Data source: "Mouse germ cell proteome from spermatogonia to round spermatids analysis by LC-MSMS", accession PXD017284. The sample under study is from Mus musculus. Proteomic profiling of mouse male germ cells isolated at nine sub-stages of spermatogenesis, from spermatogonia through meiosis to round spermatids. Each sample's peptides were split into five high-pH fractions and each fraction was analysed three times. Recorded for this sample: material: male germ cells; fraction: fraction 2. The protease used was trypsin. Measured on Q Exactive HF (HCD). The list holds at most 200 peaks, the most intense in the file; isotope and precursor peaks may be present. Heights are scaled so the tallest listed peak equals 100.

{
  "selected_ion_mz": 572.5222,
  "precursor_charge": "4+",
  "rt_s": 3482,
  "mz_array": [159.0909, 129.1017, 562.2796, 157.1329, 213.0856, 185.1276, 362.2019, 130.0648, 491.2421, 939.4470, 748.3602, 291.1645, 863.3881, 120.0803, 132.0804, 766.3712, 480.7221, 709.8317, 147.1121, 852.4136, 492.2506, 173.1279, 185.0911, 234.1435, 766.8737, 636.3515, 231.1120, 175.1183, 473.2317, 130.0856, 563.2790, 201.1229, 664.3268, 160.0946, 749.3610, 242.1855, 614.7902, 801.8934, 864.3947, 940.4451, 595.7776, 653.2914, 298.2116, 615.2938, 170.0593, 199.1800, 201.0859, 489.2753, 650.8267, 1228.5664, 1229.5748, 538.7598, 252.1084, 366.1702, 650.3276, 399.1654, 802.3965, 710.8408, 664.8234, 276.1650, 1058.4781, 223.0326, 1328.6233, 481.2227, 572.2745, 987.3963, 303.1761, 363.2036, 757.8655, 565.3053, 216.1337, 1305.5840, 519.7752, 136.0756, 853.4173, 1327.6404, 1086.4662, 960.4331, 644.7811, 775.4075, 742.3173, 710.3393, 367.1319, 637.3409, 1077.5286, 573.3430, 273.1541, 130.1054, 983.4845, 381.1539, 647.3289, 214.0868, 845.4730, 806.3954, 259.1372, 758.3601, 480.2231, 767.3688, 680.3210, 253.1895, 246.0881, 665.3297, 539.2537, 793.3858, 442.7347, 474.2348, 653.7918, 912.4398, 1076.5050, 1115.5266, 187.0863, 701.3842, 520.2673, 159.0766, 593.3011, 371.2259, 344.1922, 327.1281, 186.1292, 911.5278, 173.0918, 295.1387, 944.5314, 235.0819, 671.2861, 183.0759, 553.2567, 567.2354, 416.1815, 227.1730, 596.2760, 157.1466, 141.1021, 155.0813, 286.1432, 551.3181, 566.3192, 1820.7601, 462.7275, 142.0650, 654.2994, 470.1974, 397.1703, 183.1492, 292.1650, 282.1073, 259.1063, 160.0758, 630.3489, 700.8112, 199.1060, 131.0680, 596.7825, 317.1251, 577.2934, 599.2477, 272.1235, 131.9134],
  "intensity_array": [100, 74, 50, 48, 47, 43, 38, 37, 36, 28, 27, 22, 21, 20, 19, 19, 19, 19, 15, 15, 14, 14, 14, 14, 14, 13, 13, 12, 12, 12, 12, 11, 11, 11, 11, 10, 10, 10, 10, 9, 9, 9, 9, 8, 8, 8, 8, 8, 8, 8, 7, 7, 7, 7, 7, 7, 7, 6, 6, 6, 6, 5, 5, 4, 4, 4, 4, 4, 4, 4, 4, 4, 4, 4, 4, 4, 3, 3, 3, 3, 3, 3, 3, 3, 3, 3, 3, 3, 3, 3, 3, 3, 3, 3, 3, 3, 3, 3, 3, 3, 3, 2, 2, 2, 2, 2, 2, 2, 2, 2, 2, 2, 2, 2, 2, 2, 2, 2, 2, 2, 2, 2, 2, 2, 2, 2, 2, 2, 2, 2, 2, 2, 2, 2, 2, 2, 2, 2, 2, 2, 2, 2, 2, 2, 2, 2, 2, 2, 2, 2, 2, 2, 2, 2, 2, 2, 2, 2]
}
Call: LKEEFQHAMGGVPDWAEAGSK (0.99)
Chemical formula: C101H151N27O32S | Theoretical neutral mass: 2286.0739 Da | Mass error: -6.2 ppm | Explained intensity: 52% | Bond coverage: 15 of 20 | Protein match: U3 small nucleolar RNA-associated protein 18 homolog (Utp18, Q5SSI6) | Residues: 177-197 | Measured neutral mass: 2286.060 Da | Order not shown by the fragments: L1-K2, E4-F5, Q6-H7, M9-G11
Matched peaks: 159.0909 -> imm(W) | 129.1017 -> y1-H2O+ | 562.2796 -> y6+ | 213.0856 -> int. PD | 362.2019 -> y4+ | 491.2421 -> y5+ | 748.3602 -> y7+ | 291.1645 -> y3+ | 863.3881 -> y8+ | 120.0803 -> imm(F) | 480.7221 -> y9++ | 147.1121 -> y1+ | 185.0911 -> int. PD-CO | 234.1435 -> y2+ | 473.2317 -> y5-H2O+ | 130.0856 -> y1-NH3+ | 563.2790 -> y6+ isotope | 664.3268 -> b12++ | 160.0946 -> imm(W) isotope | 749.3610 -> y7+ isotope | 242.1855 -> b2+ | 614.7902 -> b11++ | 864.3947 -> y8+ isotope | 615.2938 -> b11++ isotope | 201.0859 -> int. AE | 1228.5664 -> b11+ | 1229.5748 -> b11+ isotope | 366.1702 -> y7-NH3++ | 399.1654 -> int. PDW | 664.8234 -> b12++ isotope | 481.2227 -> y9++ isotope | 363.2036 -> y4+ isotope | 216.1337 -> y2-H2O+ | 1327.6404 -> b12+ | 960.4331 -> y9+ | 273.1541 -> y3-H2O+ | 130.1054 -> y1-H2O+ isotope | 983.4845 -> b8+ | 647.3289 -> b5+ | 214.0868 -> int. PD isotope | 246.0881 -> int. MGG | 665.3297 -> b12++ 2nd isotope | 474.2348 -> y5-H2O+ isotope | 912.4398 -> b7+ | 371.2259 -> b3+ | 344.1922 -> y4-H2O+ | 173.0918 -> y4-NH3++ | 183.0759 -> int. AE-H2O | 470.1974 -> int. PDWA | 292.1650 -> y3+ isotope | 317.1251 -> int. AMGG | 272.1235 -> int. AEA
Probably mixed in: LALLDNHSSEFNVTR, charge 3, m/z 572.63; its peaks: 175.1183 -> y1+ | 185.1276 -> b2+ | 276.1650 -> y2+ | 298.2116 -> b3+ | 489.2753 -> y4+ | 852.4136 -> y7+ | 939.4470 -> y8+ | 1076.5050 -> y9+